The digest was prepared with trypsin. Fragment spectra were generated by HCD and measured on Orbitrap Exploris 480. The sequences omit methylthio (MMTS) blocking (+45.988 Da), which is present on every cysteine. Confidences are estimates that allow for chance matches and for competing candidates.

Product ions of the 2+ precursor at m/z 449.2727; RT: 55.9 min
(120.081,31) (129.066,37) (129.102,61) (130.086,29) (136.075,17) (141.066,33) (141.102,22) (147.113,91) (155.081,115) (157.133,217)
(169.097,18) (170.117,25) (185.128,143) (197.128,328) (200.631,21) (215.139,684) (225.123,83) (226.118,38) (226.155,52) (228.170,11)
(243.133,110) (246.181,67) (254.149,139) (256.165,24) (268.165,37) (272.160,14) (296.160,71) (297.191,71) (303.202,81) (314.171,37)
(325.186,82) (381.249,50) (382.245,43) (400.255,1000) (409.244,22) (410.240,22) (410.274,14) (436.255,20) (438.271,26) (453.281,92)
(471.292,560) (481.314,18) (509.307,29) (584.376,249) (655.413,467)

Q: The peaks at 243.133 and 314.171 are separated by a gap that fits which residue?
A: The match is alanine (A): gap 71.038, residue mass 71.037.

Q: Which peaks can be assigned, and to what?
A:
y1-H2O	129.102
y1-NH3	130.086
int AP-CO	141.102
y1	147.113
int PG	155.081
int LA-CO	157.133
int AP	169.097
int LA	185.128
y4++	200.631
a2	215.139
b2-H2O	225.123
int APG	226.118
y2-H2O	228.170
b2	243.133
y2	246.181
int PGV	254.149
int ALA	256.165
b3-H2O	296.160
y3	303.202
b3	314.171
int APGV	325.186
y4-H2O	382.245
y4	400.255
b4-H2O	409.244
y5	471.292
y6	584.376
y7	655.413

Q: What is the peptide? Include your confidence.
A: ELALAPGVK
Posterior probability: 99%